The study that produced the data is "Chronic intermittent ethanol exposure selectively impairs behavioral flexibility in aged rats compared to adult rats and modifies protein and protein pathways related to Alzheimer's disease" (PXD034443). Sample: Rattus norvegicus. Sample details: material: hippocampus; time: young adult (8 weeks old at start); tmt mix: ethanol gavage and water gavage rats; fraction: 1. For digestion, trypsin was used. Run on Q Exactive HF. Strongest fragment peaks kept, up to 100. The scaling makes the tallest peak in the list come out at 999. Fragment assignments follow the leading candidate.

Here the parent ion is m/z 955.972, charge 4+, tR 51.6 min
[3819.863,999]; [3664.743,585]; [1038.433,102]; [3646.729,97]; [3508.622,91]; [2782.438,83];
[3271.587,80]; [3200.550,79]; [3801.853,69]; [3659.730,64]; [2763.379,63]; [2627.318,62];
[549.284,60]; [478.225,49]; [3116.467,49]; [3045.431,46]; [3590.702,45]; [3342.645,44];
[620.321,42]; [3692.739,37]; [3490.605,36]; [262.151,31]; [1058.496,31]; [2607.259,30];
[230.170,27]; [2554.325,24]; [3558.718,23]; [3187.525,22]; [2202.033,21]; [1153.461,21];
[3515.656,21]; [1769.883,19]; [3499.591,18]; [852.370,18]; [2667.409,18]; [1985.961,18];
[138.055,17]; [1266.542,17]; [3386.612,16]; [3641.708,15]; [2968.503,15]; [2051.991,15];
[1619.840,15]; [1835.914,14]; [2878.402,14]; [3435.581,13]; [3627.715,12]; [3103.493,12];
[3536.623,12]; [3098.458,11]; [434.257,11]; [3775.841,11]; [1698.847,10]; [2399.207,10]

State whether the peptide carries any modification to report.
Yes, this peptide has a TMTpro tag on the N-terminus, a TMTpro tag on K8 and a TMTpro tag on K15.

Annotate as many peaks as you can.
{"y2": 262.151, "b1": 434.257, "y4": 478.225, "b2": 549.284, "b3": 620.321, "y8": 852.370, "y10": 1038.433, "b7": 1058.496, "y11": 1153.461, "y12": 1266.542, "b9": 1619.840, "y13": 1698.847, "y14": 1769.883, "b11": 1835.914, "y16": 1985.961, "b13": 2051.991, "y18": 2202.033, "y20": 2763.379, "y21": 2878.402, "b26": 3646.729}

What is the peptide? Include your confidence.
(+304.21)-EDAPPEDK(+304.21)ESESEAK(+304.21)LDGETASDSESR, 99%

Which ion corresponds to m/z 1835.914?
For m/z 1835.914, the assignment is b11: the first 11 residues (EDAPPEDKESE), charge 1+.

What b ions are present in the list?
b1, b2, b3, b7, b9, b11, b13 and b26.

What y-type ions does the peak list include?
y2, y4, y8, y10, y11, y12, y13, y14, y16, y18, y20 and y21.

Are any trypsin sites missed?
2 missed, following K8 and K15.